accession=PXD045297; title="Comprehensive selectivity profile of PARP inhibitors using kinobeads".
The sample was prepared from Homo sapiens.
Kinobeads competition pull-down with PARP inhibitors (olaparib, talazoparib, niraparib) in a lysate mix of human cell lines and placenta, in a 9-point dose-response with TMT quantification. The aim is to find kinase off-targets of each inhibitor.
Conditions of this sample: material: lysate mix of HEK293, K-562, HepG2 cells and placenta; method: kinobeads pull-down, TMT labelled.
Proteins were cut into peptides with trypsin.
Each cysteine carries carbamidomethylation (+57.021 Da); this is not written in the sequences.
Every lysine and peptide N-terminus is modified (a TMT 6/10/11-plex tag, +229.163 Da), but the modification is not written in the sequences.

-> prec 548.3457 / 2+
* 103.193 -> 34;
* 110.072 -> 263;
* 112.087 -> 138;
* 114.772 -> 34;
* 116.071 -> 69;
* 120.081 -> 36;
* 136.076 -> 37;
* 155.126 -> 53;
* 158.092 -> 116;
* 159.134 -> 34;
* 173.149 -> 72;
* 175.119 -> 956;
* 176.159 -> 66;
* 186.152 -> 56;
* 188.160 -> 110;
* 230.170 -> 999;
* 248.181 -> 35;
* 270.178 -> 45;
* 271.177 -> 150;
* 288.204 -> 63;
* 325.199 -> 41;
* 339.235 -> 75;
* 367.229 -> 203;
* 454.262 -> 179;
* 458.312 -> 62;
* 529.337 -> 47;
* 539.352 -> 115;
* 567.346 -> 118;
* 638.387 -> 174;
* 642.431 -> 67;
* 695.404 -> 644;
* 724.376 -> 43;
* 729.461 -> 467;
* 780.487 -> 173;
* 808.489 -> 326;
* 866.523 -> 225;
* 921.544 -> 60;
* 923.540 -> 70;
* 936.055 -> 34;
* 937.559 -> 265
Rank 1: HSIAGIIR, firm
Mods: only the fixed ones
Formula: C46[13C]4H87N14[15N]O12
Precursor error: +0.5 ppm
Protein: Tyrosine-protein kinase Fer (FER, P16591)
Position in protein: 426-433
Species: Homo sapiens
Ion assignments: 175.119: y(1), 288.204: y(2), 458.312: y(4), 642.431: y(6), 729.461: y(7), 367.229: b(1), 454.262: b(2), 567.346: b(3), 638.387: b(4), 695.404: b(5), 808.489: b(6), 158.092: y(1)-17, 271.177: y(2)-17, 339.235: a(1), 539.352: a(3), 110.072: imm H, 112.087: imm R-17, 230.170: intact tag